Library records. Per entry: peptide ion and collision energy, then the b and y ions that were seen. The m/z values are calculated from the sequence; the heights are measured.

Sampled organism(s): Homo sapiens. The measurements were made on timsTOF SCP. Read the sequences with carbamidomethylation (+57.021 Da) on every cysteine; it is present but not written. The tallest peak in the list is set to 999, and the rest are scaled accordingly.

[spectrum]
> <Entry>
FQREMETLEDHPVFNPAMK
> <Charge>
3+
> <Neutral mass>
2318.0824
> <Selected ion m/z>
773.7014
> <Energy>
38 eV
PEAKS
* 446.2432:372 "y4"
* 520.7709:519 "y9^2"
* 560.2861:448 "y5"
* 708.8143:300 "b11^2"
* 806.8749:493 "b13^2"
* 821.3610:372 "b6"
* 903.4757:282 "y8"
* 922.4088:237 "b7"
* 937.4305:435 "b15^2"
* 1021.4755:735 "b17^2"
* 1035.4928:999 "b8"
* 1279.5624:246 "b10"

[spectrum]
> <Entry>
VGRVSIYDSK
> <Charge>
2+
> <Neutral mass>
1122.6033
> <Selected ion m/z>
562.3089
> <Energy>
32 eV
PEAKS
* 349.1718:988 "y3"
* 499.2987:397 "b5"
* 612.3828:999 "b6"
* 625.3192:772 "y5"
* 712.3512:670 "y6"
* 811.4196:681 "y7"
* 890.4730:556 "b8"
* 977.5051:102 "b9"

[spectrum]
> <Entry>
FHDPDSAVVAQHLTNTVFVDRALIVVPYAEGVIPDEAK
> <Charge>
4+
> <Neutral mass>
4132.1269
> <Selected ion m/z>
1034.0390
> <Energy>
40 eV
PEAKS
* 285.1346:655 "b2"
* 347.1925:973 "y3"
* 559.2722:594 "y5"
* 644.8246:999 "y12^2"
* 672.3563:836 "y6"
* 694.3588:413 "y13^2"
* 828.4462:465 "y8"
* 957.4888:861 "y9"
* 1288.6420:413 "y12"

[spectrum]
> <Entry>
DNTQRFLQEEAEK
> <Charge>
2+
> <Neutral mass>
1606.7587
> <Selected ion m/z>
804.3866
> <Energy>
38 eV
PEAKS
* 476.2351:663 "y4"
* 605.2777:503 "y5"
* 615.2845:336 "b5"
* 733.3363:999 "y6"
* 762.3529:343 "b6"
* 875.4370:359 "b7"
* 1003.4955:435 "b8"
* 1132.5382:892 "b9"

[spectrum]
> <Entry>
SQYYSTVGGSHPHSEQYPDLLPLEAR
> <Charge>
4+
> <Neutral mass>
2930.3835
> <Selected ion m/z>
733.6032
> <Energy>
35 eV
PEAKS
* 293.1714:660 "y5^2"
* 375.1987:549 "y3"
* 379.1612:461 "b3"
* 488.2827:588 "y4"
* 512.2953:516 "y9^2"
* 542.2245:311 "b4"
* 585.3355:999 "y5"
* 698.4196:366 "y6"
* 954.9110:588 "b17^2"
* 1023.5833:228 "y9"
* 1060.9508:544 "b19^2"
* 1117.4929:527 "b20^2"
* 1195.5905:444 "y22^2"

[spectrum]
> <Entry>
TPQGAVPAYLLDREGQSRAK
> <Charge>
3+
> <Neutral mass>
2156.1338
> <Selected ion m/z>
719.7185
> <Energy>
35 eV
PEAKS
* 327.1663:434 "b3"
* 384.1878:558 "b4"
* 455.2249:482 "b5"
* 466.2570:656 "y8^2"
* 554.2933:305 "b6"
* 646.3631:347 "y6"
* 775.4057:226 "y7"
* 802.4312:999 "y14^2"
* 851.9654:287 "y15^2"
* 885.4465:532 "b9"
* 887.4839:336 "y16^2"
* 915.9947:547 "y17^2"
* 980.0240:328 "y18^2"
* 1028.5503:343 "y19^2"

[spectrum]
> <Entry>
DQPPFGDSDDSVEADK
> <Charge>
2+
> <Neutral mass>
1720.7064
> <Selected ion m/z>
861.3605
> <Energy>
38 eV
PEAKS
* 341.1456:577 "b3"
* 438.1983:353 "b4"
* 462.2195:517 "y4"
* 585.2667:663 "b5"
* 648.3199:732 "y6"
* 757.3151:853 "b7"
* 844.3472:999 "b8"
* 878.3738:336 "y8"
* 965.4058:534 "y9"
* 1137.4542:500 "y11"

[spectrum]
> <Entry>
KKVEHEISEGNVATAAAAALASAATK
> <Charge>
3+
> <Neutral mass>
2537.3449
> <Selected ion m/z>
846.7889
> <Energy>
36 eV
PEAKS
* 356.2656:659 "b3"
* 548.3038:381 "y6"
* 626.3200:999 "b11^2"
* 661.3879:354 "y7"
* 675.8542:812 "b12^2"
* 711.3728:923 "b13^2"
* 732.4250:825 "y8"
* 803.4622:486 "y9"
* 832.9338:825 "b16^2"
* 864.4938:375 "b7"
* 868.4523:451 "b17^2"
* 874.4993:603 "y10"
* 903.9709:562 "b18^2"
* 1016.5735:513 "y12"
* 1117.6212:715 "y13"
* 1188.6583:270 "y14"

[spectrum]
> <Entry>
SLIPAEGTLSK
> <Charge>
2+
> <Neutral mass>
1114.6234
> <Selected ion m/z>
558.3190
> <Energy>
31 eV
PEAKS
* 234.1448:536 "y2"
* 314.2074:150 "b3"
* 347.2289:459 "y3"
* 448.2766:203 "y4"
* 505.2980:478 "y5"
* 634.3406:695 "y6"
* 668.3614:372 "b7"
* 705.3777:309 "y7"
* 769.4091:169 "b8"
* 802.4305:999 "y8"
* 915.5146:319 "y9"

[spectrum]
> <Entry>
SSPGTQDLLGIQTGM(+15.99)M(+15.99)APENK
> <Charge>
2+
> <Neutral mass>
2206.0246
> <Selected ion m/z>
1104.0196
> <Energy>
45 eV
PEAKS
* 487.2511:999 "y4"
* 899.4469:684 "b9"
* 909.3805:608 "y8"
* 956.4683:640 "b10"
* 1010.4282:782 "y9"
* 1251.5708:673 "y11"
* 1308.5923:695 "y12"

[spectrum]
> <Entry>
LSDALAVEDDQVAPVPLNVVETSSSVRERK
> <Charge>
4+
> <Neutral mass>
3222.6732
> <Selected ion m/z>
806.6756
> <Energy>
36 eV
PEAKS
* 316.1503:574 "b3"
* 387.1874:723 "b4"
* 571.3086:432 "b6"
* 589.8098:999 "y10^2"
* 670.3770:306 "b7"
* 799.4196:984 "b8"
* 850.9681:716 "y15^2"
* 949.0287:663 "y17^2"
* 984.5472:626 "y18^2"
* 1424.6903:67 "b14"
* 1461.2406:67 "b28^2"

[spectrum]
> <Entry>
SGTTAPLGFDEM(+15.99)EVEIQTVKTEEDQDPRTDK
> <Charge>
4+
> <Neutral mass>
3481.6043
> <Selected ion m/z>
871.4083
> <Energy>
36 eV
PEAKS
* 246.1084:362 "b3"
* 418.1932:516 "b5"
* 430.2170:999 "y7^2"
* 616.3413:806 "y5"
* 831.4025:475 "y14^2"
* 974.4537:459 "y8"